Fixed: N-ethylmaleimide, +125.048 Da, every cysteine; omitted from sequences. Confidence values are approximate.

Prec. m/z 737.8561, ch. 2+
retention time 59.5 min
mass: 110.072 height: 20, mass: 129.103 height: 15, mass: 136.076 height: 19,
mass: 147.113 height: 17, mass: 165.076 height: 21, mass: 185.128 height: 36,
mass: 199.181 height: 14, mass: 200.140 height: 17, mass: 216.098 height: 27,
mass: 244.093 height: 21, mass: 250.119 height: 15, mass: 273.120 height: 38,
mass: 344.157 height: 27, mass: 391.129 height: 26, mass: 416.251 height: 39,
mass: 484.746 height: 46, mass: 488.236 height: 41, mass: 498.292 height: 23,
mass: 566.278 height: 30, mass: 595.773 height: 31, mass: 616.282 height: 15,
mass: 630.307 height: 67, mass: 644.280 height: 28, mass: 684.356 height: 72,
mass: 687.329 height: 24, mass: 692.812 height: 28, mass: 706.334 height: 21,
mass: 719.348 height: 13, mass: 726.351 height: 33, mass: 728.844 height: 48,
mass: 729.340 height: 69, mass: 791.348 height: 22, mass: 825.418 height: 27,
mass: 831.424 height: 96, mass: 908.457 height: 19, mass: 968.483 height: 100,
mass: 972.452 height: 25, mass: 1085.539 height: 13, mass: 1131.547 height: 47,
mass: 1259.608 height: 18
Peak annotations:
y8	968.483
y7	831.424
y6	684.356
p-NH3²⁺	729.340
y11²⁺	630.307
p-H2O²⁺	728.844
y9	1131.547
y8²⁺	484.746
b3	273.120
y1	185.128
y9²⁺	566.278
b6	644.280
b4	344.157
b2	216.098
y12²⁺	687.329
y4	498.292
b7	791.348
imm H	110.072
imm Y	136.076
y11	1259.608
a6	616.282
Candidate: TNGAYHFGEALER[Label:13C(6)15N(4)], probability 99%
PTMs: a heavy SILAC label on R13; Chemical formula: C58[13C]6H93N15[15N]4O21; Calculated monoisotopic mass: 1473.6876 Da; Precursor error: +6.8 ppm; Share of listed intensity explained: 67%; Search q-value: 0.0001; Observed mass: 1473.698 Da; Order not fixed by the main ion series: G8-E9, A10-E12

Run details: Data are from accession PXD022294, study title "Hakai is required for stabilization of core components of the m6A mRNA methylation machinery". The specimen is from Drosophila melanogaster. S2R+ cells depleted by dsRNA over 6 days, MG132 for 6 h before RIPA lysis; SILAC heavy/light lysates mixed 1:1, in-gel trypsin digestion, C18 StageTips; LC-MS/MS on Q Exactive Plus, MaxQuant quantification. Sample conditions: strain: S2R+; material: cells; silac mix: Hakai knockdown (heavy) vs lacZ control knockdown (light), forward. The peptides come from proteins digested with trypsin. MS instrument: Q Exactive Plus | fragmentation: HCD.